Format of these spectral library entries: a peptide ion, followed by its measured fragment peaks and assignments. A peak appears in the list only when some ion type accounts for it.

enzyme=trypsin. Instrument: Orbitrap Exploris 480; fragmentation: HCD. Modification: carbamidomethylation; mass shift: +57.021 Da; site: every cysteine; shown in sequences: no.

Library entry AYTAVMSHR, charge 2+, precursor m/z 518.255
110.071 12 imm. H
136.076 60 imm. Y
145.097 10 TA-CO internal
173.092 18 TA internal
175.119 35 y1
207.112 86 a2
235.107 46 b2
265.118 6 YT internal
272.161 5 TAV internal
312.178 5 y2
315.163 6 y5^2+
318.144 20 b3-H2O
336.155 19 b3
350.681 4 y6^2+
389.180 19 b4-H2O
392.199 7 y7-H2O^2+
399.210 24 y3
401.204 18 y7^2+
407.189 6 b4
473.731 5 y8-H2O^2+
482.736 4 y8^2+
488.249 4 b5-H2O
506.261 5 b5
509.251 10 precursor-H2O^2+
530.249 64 y4
629.317 63 y5
700.355 66 y6
783.394 5 y7-H2O
801.402 100 y7
Chance of being right: 99%

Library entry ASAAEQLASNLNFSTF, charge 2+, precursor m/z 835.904
120.081 100 imm. F
166.085 22 y1
212.103 14 b3-H2O
230.112 13 b3
267.133 32 y2
301.149 13 b4
558.257 12 b6
671.328 23 b7
724.347 10 b8-H2O
742.362 16 b8
826.900 10 precursor-H2O^2+
1056.532 16 b11
Chance of being right: 99%